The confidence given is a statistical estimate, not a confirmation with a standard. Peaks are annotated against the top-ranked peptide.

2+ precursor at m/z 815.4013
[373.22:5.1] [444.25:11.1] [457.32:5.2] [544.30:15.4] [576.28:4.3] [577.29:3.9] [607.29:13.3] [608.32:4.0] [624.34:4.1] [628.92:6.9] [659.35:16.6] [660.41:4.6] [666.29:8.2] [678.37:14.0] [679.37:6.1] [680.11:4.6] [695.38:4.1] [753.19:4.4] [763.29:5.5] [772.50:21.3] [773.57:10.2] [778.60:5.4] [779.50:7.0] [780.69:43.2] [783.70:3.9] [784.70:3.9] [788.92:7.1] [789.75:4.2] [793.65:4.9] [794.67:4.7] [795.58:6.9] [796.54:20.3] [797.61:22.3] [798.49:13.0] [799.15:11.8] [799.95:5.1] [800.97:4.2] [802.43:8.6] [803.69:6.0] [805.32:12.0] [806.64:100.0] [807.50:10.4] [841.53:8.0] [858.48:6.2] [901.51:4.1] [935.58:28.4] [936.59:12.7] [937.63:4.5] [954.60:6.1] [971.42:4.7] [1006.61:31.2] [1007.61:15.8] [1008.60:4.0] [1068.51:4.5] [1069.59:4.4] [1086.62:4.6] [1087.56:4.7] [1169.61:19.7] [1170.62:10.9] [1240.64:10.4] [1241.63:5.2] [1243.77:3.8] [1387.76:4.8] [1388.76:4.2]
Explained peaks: 457.32 = y5; 544.30 = y6; 659.35 = y7; 772.50 = y8; 935.58 = y9; 1006.61 = y10; 1169.61 = y11; 1240.64 = y12; 1387.76 = y13; 624.34 = b5; 695.38 = b6; 858.48 = b7; 971.42 = b8; 1086.62 = b9; 373.22 = b3-NH3; 444.25 = b4-NH3; 607.29 = b5-NH3; 678.37 = b6-NH3; 954.60 = b8-NH3; 1068.51 = b9-H2O; 806.64 = p-H2O++; 608.32 = b5-NH3 13C; 660.41 = y7 13C; 679.37 = b6-NH3 13C; 773.57 = y8 13C; 936.59 = y9 13C; 1007.61 = y10 13C; 1170.62 = y11 13C; 1241.63 = y12 13C; 1388.76 = y13 13C
Top candidate: QNFAYAYLDSPAAAK
Confidence in the match: 99%
PTMs: none | Formula: C75H108N18O23 | Theoretical neutral mass: 1628.7835 Da | Error: +2.8 ppm | Share of listed intensity explained: 59%

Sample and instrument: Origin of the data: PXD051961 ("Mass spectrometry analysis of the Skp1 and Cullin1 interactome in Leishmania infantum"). Species: Leishmania infantum. Sample details: material: promastigote cells; genotype: 3xmyc-mCherry::CUL1 tagged; treatment: anti-myc pull-down, bait CUL1; extract: anti-myc immunoprecipitate, on-bead tryptic digest. The digesting enzyme was trypsin. Data were collected with CID fragmentation on LTQ Orbitrap Velos. Expect fragment mass errors of up to 0.5 m/z.